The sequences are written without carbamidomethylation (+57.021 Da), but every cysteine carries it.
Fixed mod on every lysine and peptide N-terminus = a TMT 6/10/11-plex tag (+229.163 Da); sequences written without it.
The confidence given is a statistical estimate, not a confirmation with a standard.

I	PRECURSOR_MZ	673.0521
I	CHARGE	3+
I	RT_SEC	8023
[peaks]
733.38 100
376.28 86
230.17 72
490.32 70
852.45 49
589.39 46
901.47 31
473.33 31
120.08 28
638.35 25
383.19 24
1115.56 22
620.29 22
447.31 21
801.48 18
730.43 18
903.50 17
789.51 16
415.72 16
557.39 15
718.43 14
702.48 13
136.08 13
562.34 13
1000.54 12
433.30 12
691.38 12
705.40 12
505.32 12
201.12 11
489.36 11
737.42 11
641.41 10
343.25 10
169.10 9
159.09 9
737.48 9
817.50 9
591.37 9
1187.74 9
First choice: M[Oxidation]QDLPAVDLSLVNK (99%)
Modified residues: oxidation on M1 | Calculated monoisotopic mass: 2016.1331 Da | Precursor mass error: +0.7 ppm | Intensity explained: 57% | Backbone bonds with an ion: 10 of 13 | Organism: Felis catus | Residues the ladder does not order: M1-D3, P5-A6
Labelled peaks: 376.28 y1+, 490.32 y2+, 589.39 y3+, 702.48 y4+, 789.51 y5+, 620.29 b3+, 733.38 b4+, 901.47 b6+, 1000.54 b7+, 1115.56 b8+, 169.10 int(PA), 201.12 int(LS), 383.19 int(PAVD), 230.17 intact tag
Looks chimeric with: TLLPM[Oxidation]PGVM[Oxidation]VGDIGK, charge 3, m/z 673.39; its peaks: 433.30 y2+, 557.39 b3+, 718.43 y5+, 801.48 b5+, 817.50 y6+

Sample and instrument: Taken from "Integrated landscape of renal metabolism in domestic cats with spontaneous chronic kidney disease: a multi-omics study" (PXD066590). Source species: Felis catus. The peptides result from digestion with trypsin. MS used: Orbitrap Fusion Lumos.